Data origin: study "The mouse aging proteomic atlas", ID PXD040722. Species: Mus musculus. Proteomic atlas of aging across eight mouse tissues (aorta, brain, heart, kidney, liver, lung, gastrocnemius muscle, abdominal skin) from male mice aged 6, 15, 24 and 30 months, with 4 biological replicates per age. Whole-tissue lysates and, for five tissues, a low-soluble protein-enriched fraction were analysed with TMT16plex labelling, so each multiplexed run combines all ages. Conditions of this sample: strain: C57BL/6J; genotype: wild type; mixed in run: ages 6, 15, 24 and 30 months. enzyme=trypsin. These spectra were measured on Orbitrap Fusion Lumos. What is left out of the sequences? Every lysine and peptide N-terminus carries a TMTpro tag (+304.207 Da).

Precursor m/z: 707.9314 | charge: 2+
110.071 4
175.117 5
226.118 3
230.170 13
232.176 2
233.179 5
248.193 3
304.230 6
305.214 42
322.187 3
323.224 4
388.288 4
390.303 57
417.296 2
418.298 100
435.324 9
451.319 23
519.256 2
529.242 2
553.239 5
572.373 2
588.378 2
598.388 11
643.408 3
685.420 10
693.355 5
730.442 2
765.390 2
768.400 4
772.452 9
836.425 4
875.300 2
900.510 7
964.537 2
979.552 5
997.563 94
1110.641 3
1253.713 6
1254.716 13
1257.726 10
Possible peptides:
- IPGASSFK (prob. 99%)
PTMs: only the fixed ones
Formula: C53[13C]14H109N11[15N]4O17
Theoretical neutral mass: 1413.8477 Da
Error: +0.4 ppm
Bond coverage: 7 of 7
Explained peaks: 226.118: int(PGA) | 305.214: cleaved tag | 390.303: a1+ | 418.298: b1+ | 451.319: y1+ | 572.373: b3+ | 598.388: y2+ | 643.408: b4+ | 685.420: y3+ | 730.442: b5+ | 772.452: y4+ | 900.510: y6+ | 964.537: b7+ | 979.552: y7-H2O+ | 997.563: y7+